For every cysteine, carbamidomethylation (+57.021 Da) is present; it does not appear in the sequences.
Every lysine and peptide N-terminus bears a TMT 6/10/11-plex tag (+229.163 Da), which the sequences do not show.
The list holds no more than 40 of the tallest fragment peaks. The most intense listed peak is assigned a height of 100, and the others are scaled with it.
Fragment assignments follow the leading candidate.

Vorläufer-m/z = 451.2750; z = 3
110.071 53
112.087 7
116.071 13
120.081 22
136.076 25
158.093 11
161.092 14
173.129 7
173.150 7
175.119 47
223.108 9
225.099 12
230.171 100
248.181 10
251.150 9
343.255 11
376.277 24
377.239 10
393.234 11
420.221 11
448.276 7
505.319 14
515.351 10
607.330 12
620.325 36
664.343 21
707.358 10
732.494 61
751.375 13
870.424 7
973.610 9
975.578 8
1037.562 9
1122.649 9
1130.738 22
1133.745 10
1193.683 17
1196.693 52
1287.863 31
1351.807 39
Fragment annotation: {"tag ion": 230.17, "y4": 732.49, "y1": 175.12, "parent": 1351.81, "b4": 620.33, "immonium F": 120.08, "y1-NH3": 158.09, "b5": 707.36, "y2-NH3": 515.35, "b1": 377.24, "y7": 975.58, "immonium R-NH3": 112.09, "b2": 448.28}
Leading candidate: FAGDSLKR
Match confidence: 99%
Modifications: only the fixed ones; Chemical formula: C55[13C]8H104N14[15N]2O16; Matched intensity: 45%; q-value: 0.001; Protein's organism: Homo sapiens; Precursor neutral mass: 1350.803 Da; Order taken from the database: G3-D4, L6-K7

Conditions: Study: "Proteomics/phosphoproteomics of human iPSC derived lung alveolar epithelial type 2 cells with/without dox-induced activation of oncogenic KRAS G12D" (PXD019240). This one is from Homo sapiens. Sample conditions: strain: iPSC line with NKX2-1 GFP and SFTPC tdTomato reporters; material: iPSC-derived alveolar epithelial type 2 cells; genotype: doxycycline-inducible KRAS G12D in AAVS1; extract: whole proteome; tmt mix: doxycycline vs vehicle. Proteolytic enzyme: trypsin. Mass spectrometer used: Q Exactive HF-X. Fragments with a clear isotope pattern were recalculated as singly charged ions.